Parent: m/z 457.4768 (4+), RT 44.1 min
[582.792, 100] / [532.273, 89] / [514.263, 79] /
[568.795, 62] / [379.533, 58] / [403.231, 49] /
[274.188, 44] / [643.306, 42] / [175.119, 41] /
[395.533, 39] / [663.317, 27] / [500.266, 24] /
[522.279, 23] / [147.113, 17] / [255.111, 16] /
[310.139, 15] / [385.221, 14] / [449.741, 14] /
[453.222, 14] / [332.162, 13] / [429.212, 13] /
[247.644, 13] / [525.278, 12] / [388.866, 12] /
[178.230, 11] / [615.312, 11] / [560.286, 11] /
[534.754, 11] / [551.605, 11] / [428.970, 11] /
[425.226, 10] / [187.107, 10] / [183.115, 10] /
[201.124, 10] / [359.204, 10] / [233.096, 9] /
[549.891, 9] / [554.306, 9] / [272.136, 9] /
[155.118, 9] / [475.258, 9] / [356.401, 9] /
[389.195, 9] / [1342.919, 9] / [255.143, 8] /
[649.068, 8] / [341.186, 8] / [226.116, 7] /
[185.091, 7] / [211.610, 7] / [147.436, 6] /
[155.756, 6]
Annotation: 582.792 -> b9²⁺, 532.273 -> y4, 514.263 -> b4, 403.231 -> y3, 274.188 -> y2, 643.306 -> b5, 175.119 -> y1, 395.533 -> y9³⁺, 663.317 -> y5, 522.279 -> int(VREH), 255.111 -> b2-NH3, 385.221 -> b3, 449.741 -> b7²⁺, 453.222 -> prec-NH3⁴⁺, 332.162 -> y5²⁺, 388.866 -> b9³⁺, 615.312 -> a5, 534.754 -> y8-NH3²⁺, 272.136 -> b2
Peptide: DRLEEVREHMEEVR, 99%
Modified residues: none | Chemical formula: C74H123N25O27S | Bonds covered: 10 of 13 | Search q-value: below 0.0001 | Precursor neutral mass: 1825.878 Da | Order not fixed by the main ion series: D1-R2, V6-R7, E8-H9

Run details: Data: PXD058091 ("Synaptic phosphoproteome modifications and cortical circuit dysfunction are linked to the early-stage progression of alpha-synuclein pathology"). Derived from Mus musculus. Protease used: trypsin. Fragmentation was carried out by HCD, with Orbitrap Fusion Lumos as the instrument.